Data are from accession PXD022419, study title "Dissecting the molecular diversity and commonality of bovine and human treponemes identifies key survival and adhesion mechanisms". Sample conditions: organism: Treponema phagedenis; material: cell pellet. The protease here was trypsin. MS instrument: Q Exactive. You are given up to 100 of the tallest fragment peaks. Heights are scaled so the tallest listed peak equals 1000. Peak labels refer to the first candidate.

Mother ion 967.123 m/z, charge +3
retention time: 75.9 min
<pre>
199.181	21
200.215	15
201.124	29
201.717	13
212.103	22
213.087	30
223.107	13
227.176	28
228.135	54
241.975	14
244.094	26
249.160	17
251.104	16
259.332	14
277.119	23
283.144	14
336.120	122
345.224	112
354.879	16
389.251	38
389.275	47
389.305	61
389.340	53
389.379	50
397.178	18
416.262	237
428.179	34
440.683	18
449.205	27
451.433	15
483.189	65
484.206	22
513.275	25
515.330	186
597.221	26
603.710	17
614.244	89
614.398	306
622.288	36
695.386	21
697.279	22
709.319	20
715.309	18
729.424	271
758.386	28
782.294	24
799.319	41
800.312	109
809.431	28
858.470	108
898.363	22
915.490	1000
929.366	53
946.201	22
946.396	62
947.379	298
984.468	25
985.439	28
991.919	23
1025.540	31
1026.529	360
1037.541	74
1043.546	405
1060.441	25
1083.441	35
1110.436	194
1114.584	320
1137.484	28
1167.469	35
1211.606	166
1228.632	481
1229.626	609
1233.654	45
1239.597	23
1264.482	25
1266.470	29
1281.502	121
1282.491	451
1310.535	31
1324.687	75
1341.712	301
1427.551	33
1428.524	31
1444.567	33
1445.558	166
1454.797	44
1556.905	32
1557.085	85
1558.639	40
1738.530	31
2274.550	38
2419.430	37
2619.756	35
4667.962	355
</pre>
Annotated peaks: 199.181 int LI-28, 212.103 int PN, 213.087 b2, 227.176 int LI, 228.135 int IN, 336.120 int YGD, 345.224 y3, 416.262 y4, 428.179 b4, 449.205 int GDYL, 483.189 int FYGD, 513.275 y10-18(2+), 515.330 y5, 597.221 b6-17, 614.244 b6, 614.398 y6, 729.424 y7, 782.294 b8-18, 800.312 b8, 809.431 y15(2+), 858.470 y8, 915.490 y9, 929.366 b9-18, 947.379 b9, 1025.540 y10-18, 1026.529 y10-17, 1043.546 y10, 1110.436 b10, 1114.584 y11, 1167.469 b11, 1211.606 y12-17, 1228.632 y12, 1229.626 y12+i, 1264.482 b12-18, 1282.491 b12, 1324.687 y13-17, 1341.712 y13, 1427.551 b13-18, 1428.524 b13-17, 1445.558 b13, 1454.797 y14, 1558.639 b14
Match: DPNTGEN[Deamidated]AFYGDYLINAQGEDVVAGIR
Estimated confidence: 95%
Also possible: -
Molecular formula: C126H187N33O46 | Calculated monoisotopic mass: 2898.3308 Da | Backbone bonds with an ion: 20 of 26 | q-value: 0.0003 | Protein: Pyruvate, phosphate dikinase (ppdK, A0A0B7GVS2) | Residues: 275-301 | Neutral mass: 2898.347 Da